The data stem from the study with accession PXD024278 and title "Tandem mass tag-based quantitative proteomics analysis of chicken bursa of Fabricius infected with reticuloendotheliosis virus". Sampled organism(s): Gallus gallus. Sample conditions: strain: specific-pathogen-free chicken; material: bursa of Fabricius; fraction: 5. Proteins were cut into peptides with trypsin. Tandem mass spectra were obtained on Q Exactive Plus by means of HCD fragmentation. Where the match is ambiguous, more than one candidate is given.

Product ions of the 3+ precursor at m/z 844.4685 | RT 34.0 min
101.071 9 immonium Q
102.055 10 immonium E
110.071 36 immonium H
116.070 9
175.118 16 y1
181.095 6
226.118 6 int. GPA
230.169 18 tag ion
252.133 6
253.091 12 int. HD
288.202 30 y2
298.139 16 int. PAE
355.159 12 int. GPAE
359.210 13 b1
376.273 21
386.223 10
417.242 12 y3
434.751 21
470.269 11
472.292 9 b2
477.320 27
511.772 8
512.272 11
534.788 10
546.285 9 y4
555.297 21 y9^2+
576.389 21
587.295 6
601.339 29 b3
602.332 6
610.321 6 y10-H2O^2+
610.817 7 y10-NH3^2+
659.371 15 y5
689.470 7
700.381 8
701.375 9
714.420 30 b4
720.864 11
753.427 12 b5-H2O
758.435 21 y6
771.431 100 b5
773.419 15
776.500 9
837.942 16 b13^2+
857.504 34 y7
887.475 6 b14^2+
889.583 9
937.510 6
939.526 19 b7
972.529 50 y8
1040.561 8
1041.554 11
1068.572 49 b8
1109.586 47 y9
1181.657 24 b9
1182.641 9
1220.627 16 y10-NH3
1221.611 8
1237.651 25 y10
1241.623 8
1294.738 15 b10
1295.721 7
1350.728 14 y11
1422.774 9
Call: (tmt)-ELELGPAELLQHDVVLEELR (99%)
Mods: a TMT 6/10/11-plex tag on the N-terminus
Molecular formula: C110[13C]4H188N27[15N]O36
Precursor error: -0.4 ppm
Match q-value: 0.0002
Source protein: Tubulin-specific chaperone C (TBCC, A0A8V0Z6M9)
Organism: Gallus gallus
Order taken from the database: P6-A7
Likely interfering peptide: (tmt)-NQDLAPTAAEQASILSLVTK(tmt) (3+, m/z 843.48): 376.273 y1, 477.320 y2, 576.389 y3, 587.295 b3, 689.470 y4, 700.381 b4, 776.500 y5, 889.583 y6